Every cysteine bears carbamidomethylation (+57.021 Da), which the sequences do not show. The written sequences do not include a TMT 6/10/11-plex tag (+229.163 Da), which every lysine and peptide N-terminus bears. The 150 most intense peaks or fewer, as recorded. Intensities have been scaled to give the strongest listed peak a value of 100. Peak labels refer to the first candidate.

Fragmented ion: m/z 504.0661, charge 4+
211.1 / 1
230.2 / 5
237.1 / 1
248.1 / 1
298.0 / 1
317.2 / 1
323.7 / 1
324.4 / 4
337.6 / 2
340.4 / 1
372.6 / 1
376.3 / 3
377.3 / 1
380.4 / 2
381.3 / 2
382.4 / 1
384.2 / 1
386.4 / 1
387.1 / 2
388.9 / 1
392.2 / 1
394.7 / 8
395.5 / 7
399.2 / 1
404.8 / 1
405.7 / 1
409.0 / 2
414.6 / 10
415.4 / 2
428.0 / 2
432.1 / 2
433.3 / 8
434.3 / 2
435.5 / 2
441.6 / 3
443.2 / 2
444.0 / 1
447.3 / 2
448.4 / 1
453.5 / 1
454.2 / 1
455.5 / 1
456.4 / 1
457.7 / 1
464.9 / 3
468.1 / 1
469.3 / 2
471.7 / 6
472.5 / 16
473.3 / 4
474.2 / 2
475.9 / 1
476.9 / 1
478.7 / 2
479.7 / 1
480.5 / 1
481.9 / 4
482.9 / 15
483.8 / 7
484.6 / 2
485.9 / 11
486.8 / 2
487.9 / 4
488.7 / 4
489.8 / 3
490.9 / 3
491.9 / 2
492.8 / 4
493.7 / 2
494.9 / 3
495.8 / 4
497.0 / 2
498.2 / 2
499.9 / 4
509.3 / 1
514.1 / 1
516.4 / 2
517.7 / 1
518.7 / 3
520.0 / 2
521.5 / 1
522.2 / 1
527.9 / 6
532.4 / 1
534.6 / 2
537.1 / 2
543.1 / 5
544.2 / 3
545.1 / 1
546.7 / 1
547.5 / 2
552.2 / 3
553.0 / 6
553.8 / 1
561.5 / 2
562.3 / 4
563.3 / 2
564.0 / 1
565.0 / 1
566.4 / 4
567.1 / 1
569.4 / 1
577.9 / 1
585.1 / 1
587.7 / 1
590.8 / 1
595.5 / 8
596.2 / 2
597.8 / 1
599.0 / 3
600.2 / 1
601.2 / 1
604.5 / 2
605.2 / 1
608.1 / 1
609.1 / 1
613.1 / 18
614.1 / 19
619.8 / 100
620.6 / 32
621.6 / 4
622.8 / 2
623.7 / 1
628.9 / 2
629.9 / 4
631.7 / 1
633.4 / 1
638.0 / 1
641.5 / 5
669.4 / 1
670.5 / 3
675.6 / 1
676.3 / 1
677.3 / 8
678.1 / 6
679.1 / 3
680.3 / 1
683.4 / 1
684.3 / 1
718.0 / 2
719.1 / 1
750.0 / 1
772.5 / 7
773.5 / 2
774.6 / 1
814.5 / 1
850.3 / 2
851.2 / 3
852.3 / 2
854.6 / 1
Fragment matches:
376.3	y1 +K
433.3	y2 +G
562.3	y3 +E
772.5	y5 +PL
394.7	b3++ +SKN
414.6	b7+++
434.3	y2 M+1
563.3	y3 M+1
773.5	y5 M+1
Possible sequences:
#1 SKNPISRPLEGK - 0.99
Modified residues: only the fixed ones
Chemical formula: C81[13C]12H160N21[15N]3O24
Theoretical neutral mass: 2012.2351 Da
From protein: Nucleolar protein 8 (NOL8, Q76FK4)
Protein's organism: Homo sapiens

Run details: The biological material was derived from Homo sapiens. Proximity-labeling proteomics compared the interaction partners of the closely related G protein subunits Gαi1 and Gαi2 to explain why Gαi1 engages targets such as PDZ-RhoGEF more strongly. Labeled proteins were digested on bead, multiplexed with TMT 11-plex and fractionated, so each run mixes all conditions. Cleaved with trypsin. The measurements used Orbitrap Fusion as the mass spectrometer and CID for fragmentation. Low-resolution MS/MS; allow 0.5 m/z on fragment masses.